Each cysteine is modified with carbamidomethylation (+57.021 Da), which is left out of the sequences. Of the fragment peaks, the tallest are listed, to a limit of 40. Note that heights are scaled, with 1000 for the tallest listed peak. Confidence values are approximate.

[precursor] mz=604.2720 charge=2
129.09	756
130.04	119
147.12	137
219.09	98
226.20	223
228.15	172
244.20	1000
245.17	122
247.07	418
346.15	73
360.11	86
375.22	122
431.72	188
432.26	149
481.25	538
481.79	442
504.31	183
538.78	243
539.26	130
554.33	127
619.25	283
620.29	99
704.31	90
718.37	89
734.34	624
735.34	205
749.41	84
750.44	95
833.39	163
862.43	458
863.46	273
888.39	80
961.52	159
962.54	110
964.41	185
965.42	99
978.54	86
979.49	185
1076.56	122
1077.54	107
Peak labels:
* 147.12 = y1 +K
* 244.20 = y2 +P
* 375.22 = y3 +M
* 504.31 = y4 +E
* 619.25 = y5 +D
* 734.34 = y6 +D
* 862.43 = y7 +K
* 431.72 = y7^2
* 961.52 = y8 +V
* 481.25 = y8^2
* 1076.56 = y9 +D
* 538.78 = y9^2
* 247.07 = b2 +MD
* 346.15 = b3 +V
* 704.31 = b6 +KDD
* 833.39 = b7 +E
* 964.41 = b8 +M
* 129.09 = y1-18
* 226.20 = y2-18
* 219.09 = a2
* 620.29 = y5 M+1
* 735.34 = y6 M+1
* 863.46 = y7 M+1
* 962.54 = y8 M+1
* 965.42 = b8 M+1
Assignment: MDVKDDEMPK (near certain, 99%)
Modifications: none; Elemental formula: C49H82N12O19S2; Calculated mass: 1206.5261 Da; Error: +2.8 ppm; Bond coverage: 9 of 9; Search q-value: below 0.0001; From protein: A-type ATP synthase subunit A (atpA, A9A2R0); Protein positions: 561-570; Taxon: Nitrosopumilus maritimus; Neutral mass: 1206.529 Da; Residues whose order the peaks leave open: none

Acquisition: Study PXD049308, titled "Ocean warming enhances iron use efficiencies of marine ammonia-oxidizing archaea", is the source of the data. The sample was prepared from Nitrosopumilus maritimus SCM1. Sample details: strain: SCM1; material: whole cells; medium: trace metal clean medium with 1 mM ammonia. The protease used was trypsin. Spectra were acquired on Orbitrap Fusion. Fragments were measured at unit resolution, so match them within 0.5 m/z.